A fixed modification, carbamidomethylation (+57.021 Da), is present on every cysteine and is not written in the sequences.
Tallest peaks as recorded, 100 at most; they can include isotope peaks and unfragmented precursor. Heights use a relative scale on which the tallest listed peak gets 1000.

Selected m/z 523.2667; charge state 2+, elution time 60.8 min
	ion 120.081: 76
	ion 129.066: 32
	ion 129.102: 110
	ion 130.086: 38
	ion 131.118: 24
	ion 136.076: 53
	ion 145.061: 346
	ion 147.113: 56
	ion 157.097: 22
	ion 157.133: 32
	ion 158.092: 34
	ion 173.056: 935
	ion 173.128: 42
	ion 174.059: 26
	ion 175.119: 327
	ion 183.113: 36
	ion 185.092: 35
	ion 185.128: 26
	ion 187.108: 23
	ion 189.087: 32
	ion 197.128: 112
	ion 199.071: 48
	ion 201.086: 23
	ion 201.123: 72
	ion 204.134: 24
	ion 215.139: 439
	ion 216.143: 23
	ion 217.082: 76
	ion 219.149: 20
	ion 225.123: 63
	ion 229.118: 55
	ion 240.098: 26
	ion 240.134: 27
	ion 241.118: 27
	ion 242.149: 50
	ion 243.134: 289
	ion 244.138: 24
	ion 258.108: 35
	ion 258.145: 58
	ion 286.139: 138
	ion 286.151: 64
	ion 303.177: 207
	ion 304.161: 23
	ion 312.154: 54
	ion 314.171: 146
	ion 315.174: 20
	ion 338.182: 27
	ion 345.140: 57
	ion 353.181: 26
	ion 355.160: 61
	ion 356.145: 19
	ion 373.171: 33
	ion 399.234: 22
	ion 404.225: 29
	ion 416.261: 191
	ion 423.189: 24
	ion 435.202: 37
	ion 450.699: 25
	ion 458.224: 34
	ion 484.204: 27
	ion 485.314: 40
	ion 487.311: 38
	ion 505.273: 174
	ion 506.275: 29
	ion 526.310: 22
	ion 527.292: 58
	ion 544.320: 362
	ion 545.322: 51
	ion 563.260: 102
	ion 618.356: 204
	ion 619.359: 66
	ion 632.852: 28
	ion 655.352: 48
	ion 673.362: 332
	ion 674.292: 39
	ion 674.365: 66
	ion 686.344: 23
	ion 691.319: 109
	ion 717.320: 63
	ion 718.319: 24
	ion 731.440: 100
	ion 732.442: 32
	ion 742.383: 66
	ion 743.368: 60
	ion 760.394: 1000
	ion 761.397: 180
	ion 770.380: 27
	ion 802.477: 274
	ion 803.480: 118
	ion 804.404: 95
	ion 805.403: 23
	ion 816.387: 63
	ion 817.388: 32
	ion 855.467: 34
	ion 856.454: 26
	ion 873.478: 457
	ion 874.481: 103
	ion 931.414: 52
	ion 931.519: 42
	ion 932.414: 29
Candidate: (carb)-ELSEQIQR (high, 90%)
Modified residues: carbamylation on the N-terminus; Monoisotopic mass: 1044.5200 Da; Mass error: -1.1 ppm; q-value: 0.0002; Species: Homo sapiens; Precursor neutral mass: 1044.519 Da; Stretches of unproven order: none
Marked peaks:
y6: 760.39
b1: 173.06
y7: 873.48
y4: 544.32
a1: 145.06
y5: 673.36
y1: 175.12
y2: 303.18
y3: 416.26
y6 isotope: 761.40
b2: 286.14
y7 isotope: 874.48
internal SE: 217.08
internal LS: 201.12
y6-H2O: 742.38
y5 isotope: 674.37
y2-NH3: 286.15
b3-H2O: 355.16
a2: 258.15
y4-NH3: 527.29
internal SEQ: 345.14
y4 isotope: 545.32
internal QI: 242.15
internal SE-H2O: 199.07
y5-H2O: 655.35
internal LS-CO: 173.13
internal LS-H2O: 183.11
internal EQ: 258.11
y7-H2O: 855.47
y1-NH3: 158.09
internal LSEQ: 458.22
b3: 373.17
internal SE-CO: 189.09
b4-H2O: 484.20
internal EQ-H2O: 240.10
y7-NH3: 856.45
b1 isotope: 174.06
y4-H2O: 526.31
y3-NH3: 399.23

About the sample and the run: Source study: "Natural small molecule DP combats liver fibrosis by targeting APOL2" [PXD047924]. This sample is of Homo sapiens origin. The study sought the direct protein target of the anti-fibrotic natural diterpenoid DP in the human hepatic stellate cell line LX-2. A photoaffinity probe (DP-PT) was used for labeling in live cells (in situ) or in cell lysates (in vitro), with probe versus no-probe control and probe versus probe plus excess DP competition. The sample: strain: LX-2; material: hepatic stellate cells (live-cell labeling); comparison: 20 µM DP-PT probe versus 20 µM DP-PT probe plus 100 µM DP. The proteins were cleaved with trypsin. Acquired on Q Exactive with HCD.